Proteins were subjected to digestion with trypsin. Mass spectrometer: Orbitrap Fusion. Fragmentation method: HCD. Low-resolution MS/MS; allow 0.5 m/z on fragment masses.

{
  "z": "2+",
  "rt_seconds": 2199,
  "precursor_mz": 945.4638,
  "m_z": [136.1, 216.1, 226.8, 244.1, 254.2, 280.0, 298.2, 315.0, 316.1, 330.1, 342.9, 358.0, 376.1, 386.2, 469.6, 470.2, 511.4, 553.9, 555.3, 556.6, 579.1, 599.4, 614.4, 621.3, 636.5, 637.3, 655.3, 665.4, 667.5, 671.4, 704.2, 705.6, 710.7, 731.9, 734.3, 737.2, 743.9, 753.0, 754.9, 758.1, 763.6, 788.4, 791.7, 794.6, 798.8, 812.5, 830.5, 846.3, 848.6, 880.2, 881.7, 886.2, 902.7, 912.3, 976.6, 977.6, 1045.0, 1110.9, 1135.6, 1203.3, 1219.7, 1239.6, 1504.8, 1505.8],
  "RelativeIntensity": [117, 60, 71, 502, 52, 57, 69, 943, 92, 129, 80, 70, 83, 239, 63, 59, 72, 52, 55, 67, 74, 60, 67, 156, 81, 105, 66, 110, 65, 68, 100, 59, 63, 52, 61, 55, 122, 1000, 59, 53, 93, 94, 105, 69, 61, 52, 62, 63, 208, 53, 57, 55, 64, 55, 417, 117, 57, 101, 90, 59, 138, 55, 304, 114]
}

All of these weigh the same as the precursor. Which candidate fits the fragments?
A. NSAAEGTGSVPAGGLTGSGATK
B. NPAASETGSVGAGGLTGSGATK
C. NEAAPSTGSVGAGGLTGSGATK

C; NEAAPSTGSVGAGGLTGSGATK.

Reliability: near certain
Identified fragments:
a2: 216.1
b2: 244.1
b3-NH3: 298.2
b3: 315.0
y4: 376.1
b4: 386.2
y7: 621.3
b7: 671.4
y8: 734.3
y18-H2O++: 743.9
y18++: 753.0
y19++: 788.4
y9: 791.7
y10-H2O: 830.5
y10: 848.6
y12: 976.6
y12 isotope: 977.6
y15: 1219.7
y18: 1504.8
y18 isotope: 1505.8